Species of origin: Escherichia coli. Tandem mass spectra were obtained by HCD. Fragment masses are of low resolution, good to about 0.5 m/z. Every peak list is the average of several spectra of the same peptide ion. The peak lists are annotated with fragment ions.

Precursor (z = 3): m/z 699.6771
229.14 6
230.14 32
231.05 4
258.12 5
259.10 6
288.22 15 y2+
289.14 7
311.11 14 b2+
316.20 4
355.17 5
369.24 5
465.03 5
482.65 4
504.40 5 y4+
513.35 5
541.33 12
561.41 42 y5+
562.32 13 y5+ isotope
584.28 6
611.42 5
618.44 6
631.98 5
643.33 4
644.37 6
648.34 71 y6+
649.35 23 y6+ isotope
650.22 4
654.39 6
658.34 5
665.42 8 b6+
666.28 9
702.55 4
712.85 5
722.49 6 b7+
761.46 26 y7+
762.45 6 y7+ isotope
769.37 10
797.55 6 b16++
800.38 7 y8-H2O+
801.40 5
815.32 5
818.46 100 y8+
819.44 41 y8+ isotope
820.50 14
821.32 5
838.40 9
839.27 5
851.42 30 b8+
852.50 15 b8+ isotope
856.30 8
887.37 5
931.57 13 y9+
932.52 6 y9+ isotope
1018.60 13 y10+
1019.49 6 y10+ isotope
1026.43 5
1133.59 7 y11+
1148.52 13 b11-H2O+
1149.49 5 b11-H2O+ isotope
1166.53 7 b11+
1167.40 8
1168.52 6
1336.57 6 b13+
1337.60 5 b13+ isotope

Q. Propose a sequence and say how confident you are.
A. YM(ox)PGSLGELDSLGLSGSEIR
Match confidence: 99%
Also possible: none close

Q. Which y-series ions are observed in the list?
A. y2, y4, y5, y6, y7, y8, y9, y10 and y11.